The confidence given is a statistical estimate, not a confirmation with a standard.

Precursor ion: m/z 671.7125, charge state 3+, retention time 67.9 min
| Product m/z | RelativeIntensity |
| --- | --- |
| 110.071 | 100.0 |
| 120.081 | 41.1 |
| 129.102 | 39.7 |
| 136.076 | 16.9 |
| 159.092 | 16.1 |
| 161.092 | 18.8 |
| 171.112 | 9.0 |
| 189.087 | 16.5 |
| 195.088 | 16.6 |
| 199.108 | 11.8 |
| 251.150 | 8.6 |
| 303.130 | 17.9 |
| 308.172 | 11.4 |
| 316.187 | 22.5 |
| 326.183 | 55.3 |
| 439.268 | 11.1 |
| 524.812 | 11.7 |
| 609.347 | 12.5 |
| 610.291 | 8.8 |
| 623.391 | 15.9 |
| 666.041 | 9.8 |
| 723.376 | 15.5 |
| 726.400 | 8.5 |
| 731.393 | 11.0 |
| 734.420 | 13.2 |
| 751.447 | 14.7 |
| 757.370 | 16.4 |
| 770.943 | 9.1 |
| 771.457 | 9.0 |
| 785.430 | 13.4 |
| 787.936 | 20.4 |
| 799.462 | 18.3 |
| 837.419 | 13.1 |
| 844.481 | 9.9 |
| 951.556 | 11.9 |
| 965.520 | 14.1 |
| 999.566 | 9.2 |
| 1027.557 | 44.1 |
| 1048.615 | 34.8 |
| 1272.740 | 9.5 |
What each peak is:
326.183	y3 +HGL
439.268	y4 +I
623.391	y6 +AL
751.447	y7 +Q
951.556	y9 +SI
1048.615	y10 +P
524.812	y10²⁺
770.943	y14²⁺
799.462	y15²⁺ +G
189.087	b2 +TS
303.130	b3 +N
610.291	b6 +LGH
723.376	b7 +L
837.419	b8 +N
965.520	b9 +K
731.393	b14²⁺
787.936	b15²⁺ +L
844.481	b16²⁺ +I
171.112	y2-H2O
308.172	y3-H2O
734.420	y7-NH3
1272.740	y12-H2O
161.092	a2
666.041	parent-NH3³⁺
195.088	int GH
251.150	int HL
110.071	imm(H)
Suggested sequence: TSNLGHLNKPSIQALIHGL - very high
Mods: none
Theoretical neutral mass: 2012.1167 Da
Bond coverage: 14 of 18
Observed mass: 2012.116 Da

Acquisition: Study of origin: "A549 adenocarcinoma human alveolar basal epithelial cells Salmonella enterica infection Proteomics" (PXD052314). The study covers Escherichia coli and Homo sapiens. Recorded for this sample: strain: A549; material: cells. No protease was added before measurement. For these measurements the instrument was Orbitrap Exploris 480 and fragmentation was done by HCD.